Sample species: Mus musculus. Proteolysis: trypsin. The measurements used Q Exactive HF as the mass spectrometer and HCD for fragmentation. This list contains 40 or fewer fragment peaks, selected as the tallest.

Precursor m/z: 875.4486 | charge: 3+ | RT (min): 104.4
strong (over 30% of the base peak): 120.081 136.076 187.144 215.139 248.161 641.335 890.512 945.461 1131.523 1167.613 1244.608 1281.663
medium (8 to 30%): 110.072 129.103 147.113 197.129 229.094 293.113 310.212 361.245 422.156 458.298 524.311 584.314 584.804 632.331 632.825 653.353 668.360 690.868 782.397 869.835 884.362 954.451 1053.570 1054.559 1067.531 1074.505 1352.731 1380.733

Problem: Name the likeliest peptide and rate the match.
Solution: LTLTSRAFYNNVLGEYEEYITK
Confidence in the match: confident
Alternatives: none

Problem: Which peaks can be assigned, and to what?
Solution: 120.081 = immonium F, 129.103 = y1-H2O, 136.076 = immonium Y, 147.113 = y1, 187.144 = a2, 197.129 = b2-H2O, 215.139 = b2, 229.094 = internal NN, 248.161 = y2, 293.113 = internal EY, 310.212 = b3-H2O, 361.245 = y3, 422.156 = internal EYE, 524.311 = y4, 584.314 = b10^2, 632.331 = b11-H2O^2, 632.825 = b11-NH3^2, 641.335 = b11^2, 653.353 = y5, 690.868 = b12^2, 782.397 = y6, 890.512 = b8, 945.461 = y7, 1053.570 = b9, 1074.505 = y8, 1131.523 = y9, 1167.613 = b10, 1244.608 = y10, 1281.663 = b11, 1352.731 = a12, 1380.733 = b12

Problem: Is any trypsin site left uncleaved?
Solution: Uncut after R6; total 1.

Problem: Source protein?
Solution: Ornithine aminotransferase, mitochondrial (Oat, P29758), residues 108 to 129.

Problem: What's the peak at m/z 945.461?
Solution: At m/z 945.461: y7, corresponding to the last 7 residues (YEEYITK), charge 1+.

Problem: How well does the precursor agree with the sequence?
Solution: The deviation from the calculated m/z of 875.4463 is +2.7 ppm.